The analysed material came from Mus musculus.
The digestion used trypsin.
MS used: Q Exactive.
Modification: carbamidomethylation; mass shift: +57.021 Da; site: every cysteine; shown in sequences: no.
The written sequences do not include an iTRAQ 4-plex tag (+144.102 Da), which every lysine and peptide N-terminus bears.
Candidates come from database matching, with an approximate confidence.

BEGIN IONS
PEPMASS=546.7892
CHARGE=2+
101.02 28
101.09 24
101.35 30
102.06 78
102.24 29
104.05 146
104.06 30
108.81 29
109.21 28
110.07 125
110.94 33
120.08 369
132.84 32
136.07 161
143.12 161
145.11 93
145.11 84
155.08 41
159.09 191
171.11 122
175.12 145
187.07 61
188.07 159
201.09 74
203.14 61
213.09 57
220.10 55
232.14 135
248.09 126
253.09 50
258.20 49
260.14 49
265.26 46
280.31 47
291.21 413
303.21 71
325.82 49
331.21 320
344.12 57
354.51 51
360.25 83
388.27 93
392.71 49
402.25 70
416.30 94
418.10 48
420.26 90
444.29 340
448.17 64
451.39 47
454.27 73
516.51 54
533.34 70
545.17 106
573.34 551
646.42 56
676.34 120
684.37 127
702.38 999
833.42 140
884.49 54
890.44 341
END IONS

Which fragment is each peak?
m/z 102.06: Imm-E
m/z 104.05: Imm-M
m/z 143.12: int. GL-28
m/z 145.11: tag ion
m/z 171.11: int. GL
m/z 203.14: y2
m/z 232.14: b1
m/z 303.21: a2
m/z 331.21: b2
m/z 416.30: a3
m/z 444.29: b3
m/z 573.34: b4
m/z 684.37: b5-18
m/z 702.38: b5
m/z 833.42: b6
m/z 890.44: b7

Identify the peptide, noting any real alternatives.
SVLEEMGLA
Confidence in the match: 99%

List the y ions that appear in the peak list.
y2.

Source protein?
AP-1 complex subunit sigma-1A (Ap1s1, P61967), residues 150 to 158.

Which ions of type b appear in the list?
b1, b2, b3, b4, b5, b6 and b7.